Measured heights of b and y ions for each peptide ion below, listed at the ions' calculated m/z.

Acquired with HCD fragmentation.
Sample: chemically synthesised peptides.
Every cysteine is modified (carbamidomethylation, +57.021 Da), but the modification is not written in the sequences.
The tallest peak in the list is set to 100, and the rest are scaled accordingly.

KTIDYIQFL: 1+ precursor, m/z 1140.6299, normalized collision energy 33
* peak 132.102 12 = y1
* peak 230.150 16 = b2
* peak 279.170 5 = y2
* peak 343.234 41 = b3
* peak 407.229 6 = y3
* peak 458.261 73 = b4
* peak 621.324 100 = b5
* peak 734.408 85 = b6
* peak 862.467 40 = b7
* peak 1009.535 20 = b8

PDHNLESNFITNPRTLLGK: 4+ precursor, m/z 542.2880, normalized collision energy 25
* peak 147.113 16 = y1
* peak 204.134 5 = y2
* peak 289.140 21 = b5++
* peak 350.146 5 = b3
* peak 353.661 48 = b6++
* peak 392.756 8 = y7++
* peak 397.177 21 = b7++
* peak 420.587 6 = y11+++
* peak 449.777 5 = y8++
* peak 454.199 22 = b8++
* peak 464.189 9 = b4
* peak 500.301 80 = y9++
* peak 527.733 15 = b9++
* peak 556.843 100 = y10++
* peak 577.273 14 = b5
* peak 630.377 64 = y11++
* peak 687.399 29 = y12++
* peak 706.315 13 = b6
* peak 730.915 53 = y13++
* peak 793.348 9 = b7
* peak 795.436 12 = y14++
* peak 907.390 15 = b8
* peak 1054.459 7 = b9

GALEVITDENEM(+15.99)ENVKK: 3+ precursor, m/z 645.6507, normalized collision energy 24
* peak 129.066 4 = b2
* peak 147.113 5 = y1
* peak 242.150 20 = b3
* peak 275.208 2 = y2
* peak 371.193 18 = b4
* peak 470.261 11 = b5
* peak 488.319 2 = y4
* peak 568.766 2 = y9++
* peak 583.345 2 = b6
* peak 626.280 11 = y10++
* peak 676.804 42 = y11++
* peak 733.346 86 = y12++
* peak 782.880 100 = y13++
* peak 847.401 73 = y14++
* peak 903.943 19 = y15++
* peak 1251.552 2 = y10
* peak 1352.600 3 = y11

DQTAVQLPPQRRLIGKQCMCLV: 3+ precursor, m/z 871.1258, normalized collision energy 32
* peak 118.086 2 = y1
* peak 231.170 12 = y2
* peak 244.093 100 = b2
* peak 345.140 34 = b3
* peak 391.201 4 = y3
* peak 416.178 18 = b4
* peak 515.246 10 = b5
* peak 643.305 6 = b6
* peak 756.389 9 = b7
* peak 901.523 7 = b16++
* peak 928.494 35 = y15++
* peak 985.036 13 = y16++
* peak 1049.066 31 = y17++
* peak 1098.600 31 = y18++
* peak 1111.088 6 = b19++
* peak 1134.119 27 = y19++
* peak 1184.642 29 = y20++

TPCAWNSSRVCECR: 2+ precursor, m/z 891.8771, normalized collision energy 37
* peak 175.119 49 = y1
* peak 199.108 13 = b2
* peak 335.150 100 = y2
* peak 359.138 15 = b3
* peak 430.175 29 = b4
* peak 464.192 6 = y3
* peak 527.232 5 = y8++
* peak 616.255 6 = b5
* peak 624.223 19 = y4
* peak 712.812 19 = y11++
* peak 723.291 23 = y5
* peak 730.298 5 = b6
* peak 792.827 11 = y12++
* peak 841.353 40 = y13++
* peak 1060.463 6 = b9
* peak 1167.499 4 = y9
* peak 1448.604 14 = b12

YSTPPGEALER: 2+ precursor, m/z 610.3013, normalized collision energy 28
* peak 175.119 1 = y1
* peak 251.103 3 = b2
* peak 304.162 1 = y2
* peak 352.150 1 = b3
* peak 386.203 9 = y7++
* peak 417.246 1 = y3
* peak 434.730 100 = y8++
* peak 449.203 1 = b4
* peak 485.254 11 = y9++
* peak 488.283 2 = y4
* peak 617.325 1 = y5
* peak 674.347 4 = y6
* peak 771.400 25 = y7
* peak 803.357 1 = b8
* peak 868.452 29 = y8
* peak 969.500 5 = y9
* peak 1056.532 3 = y10

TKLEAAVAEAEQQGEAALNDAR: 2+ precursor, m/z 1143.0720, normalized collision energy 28
* peak 175.119 15 = y1
* peak 230.150 23 = b2
* peak 246.156 74 = y2
* peak 343.234 15 = b3
* peak 361.183 14 = y3
* peak 472.277 25 = b4
* peak 475.226 35 = y4
* peak 543.314 33 = b5
* peak 588.310 32 = y5
* peak 614.351 48 = b6
* peak 659.347 33 = y6
* peak 713.419 94 = b7
* peak 730.384 32 = y7
* peak 784.456 43 = b8
* peak 859.427 9 = y8
* peak 913.499 40 = b9
* peak 916.448 50 = y9
* peak 984.536 26 = b10
* peak 1028.501 5 = y20++
* peak 1044.507 30 = y10
* peak 1113.579 24 = b11
* peak 1172.565 31 = y11
* peak 1241.637 19 = b12
* peak 1301.608 39 = y12
* peak 1369.696 19 = b13
* peak 1372.645 56 = y13
* peak 1501.688 57 = y14
* peak 1555.760 15 = b15
* peak 1572.725 100 = y15
* peak 1626.797 5 = b16
* peak 1671.793 30 = y16
* peak 1742.830 22 = y17
* peak 1810.918 4 = b18
* peak 1813.868 12 = y18
* peak 1942.910 5 = y19

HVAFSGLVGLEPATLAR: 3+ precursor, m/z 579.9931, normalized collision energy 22
* peak 175.119 7 = y1
* peak 300.150 10 = b6++
* peak 314.692 28 = y6++
* peak 356.692 5 = b7++
* peak 379.214 3 = y7++
* peak 406.227 11 = b8++
* peak 434.737 29 = b9++
* peak 435.756 3 = y8++
* peak 460.288 2 = y4
* peak 464.267 3 = y9++
* peak 491.279 24 = b10++
* peak 513.801 8 = y10++
* peak 531.325 2 = y5
* peak 542.272 4 = b5
* peak 555.801 7 = b11++
* peak 599.294 7 = b6
* peak 628.378 100 = y6
* peak 690.370 3 = b14++
* peak 712.378 33 = b7
* peak 757.420 27 = y7
* peak 811.446 21 = b8
* peak 868.468 37 = b9
* peak 870.504 7 = y8
* peak 927.526 18 = y9
* peak 981.552 7 = b10
* peak 1026.594 3 = y10
* peak 1110.594 9 = b11

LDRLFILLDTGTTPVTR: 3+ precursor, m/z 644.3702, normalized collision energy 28
* peak 175.119 4 = y1
* peak 229.118 9 = b2
* peak 236.648 11 = y4++
* peak 276.167 3 = y2
* peak 287.171 5 = y5++
* peak 323.190 1 = b5++
* peak 337.695 1 = y6++
* peak 375.235 1 = y3
* peak 379.732 10 = b6++
* peak 385.219 1 = b3
* peak 416.730 3 = y8++
* peak 436.274 18 = b7++
* peak 472.288 64 = y4
* peak 492.816 5 = b8++
* peak 498.303 2 = b4
* peak 550.329 10 = b9++
* peak 573.336 29 = y5
* peak 600.853 16 = b10++
* peak 629.364 1 = b11++
* peak 643.869 9 = y12++
* peak 645.372 21 = b5
* peak 674.383 32 = y6
* peak 731.405 67 = y7
* peak 758.456 73 = b6
* peak 773.946 11 = y14++
* peak 832.452 34 = y8
* peak 871.540 100 = b7
* peak 947.479 48 = y9
* peak 984.624 29 = b8
* peak 1060.563 13 = y10
* peak 1099.651 23 = b9
* peak 1200.699 4 = b10
* peak 1257.720 4 = b11